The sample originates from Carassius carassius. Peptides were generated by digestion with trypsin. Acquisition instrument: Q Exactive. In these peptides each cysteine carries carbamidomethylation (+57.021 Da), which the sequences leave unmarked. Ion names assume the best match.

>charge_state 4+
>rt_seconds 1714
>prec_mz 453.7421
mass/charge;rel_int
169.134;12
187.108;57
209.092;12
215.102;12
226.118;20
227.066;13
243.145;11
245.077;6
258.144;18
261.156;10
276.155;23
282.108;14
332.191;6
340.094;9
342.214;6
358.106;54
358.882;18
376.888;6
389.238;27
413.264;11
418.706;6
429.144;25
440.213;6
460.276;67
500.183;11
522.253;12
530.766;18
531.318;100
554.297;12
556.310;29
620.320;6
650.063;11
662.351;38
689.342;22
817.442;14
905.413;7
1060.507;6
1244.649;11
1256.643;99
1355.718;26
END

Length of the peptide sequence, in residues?
Its length is 16 residues.

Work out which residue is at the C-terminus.
Lysine, i.e. K.

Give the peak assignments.
a2+ (187.108), b2+ (215.102), y2-H2O+ (243.145), y2+ (261.156), y3+ (332.191), internal VNK (342.214), b4-NH3+ (440.213), y9-NH3++ (522.253), y9++ (530.766), b5+ (556.310), y11-NH3++ (620.320), y6+ (689.342), y7+ (817.442), y11+ (1256.643), y12+ (1355.718)

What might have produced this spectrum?
1) DVNKVPVNEKDIEANK (prob. 0.99)

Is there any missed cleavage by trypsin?
The enzyme failed to cut after K4 and K10, giving a count of 2.